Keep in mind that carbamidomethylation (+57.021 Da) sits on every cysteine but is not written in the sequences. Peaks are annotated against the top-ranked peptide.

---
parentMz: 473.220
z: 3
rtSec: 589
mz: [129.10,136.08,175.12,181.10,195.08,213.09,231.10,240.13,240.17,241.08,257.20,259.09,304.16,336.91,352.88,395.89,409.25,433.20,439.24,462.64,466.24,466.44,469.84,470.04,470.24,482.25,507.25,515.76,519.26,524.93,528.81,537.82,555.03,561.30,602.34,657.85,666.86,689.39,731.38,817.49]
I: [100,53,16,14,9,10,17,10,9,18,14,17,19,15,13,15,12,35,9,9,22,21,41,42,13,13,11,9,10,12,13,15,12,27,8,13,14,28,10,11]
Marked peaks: 129.10 y1-H2O, 241.08 b2-H2O, 231.10 a2, 259.09 b2, 507.25 y8-NH3²⁺, 515.76 y8²⁺
Match: EEEEEDERKPK
Posterior probability: 45%
Neutral mass: 1416.638 Da

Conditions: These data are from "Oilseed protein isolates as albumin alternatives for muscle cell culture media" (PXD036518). Conditions of this sample: organism: Glycine max; material: soybean protein isolate; extract: alkaline extraction, acid precipitation, soluble at pH 7.2, ultrafiltration 3 kDa. The sample was digested using trypsin. Acquisition: HCD on Orbitrap Exploris 480.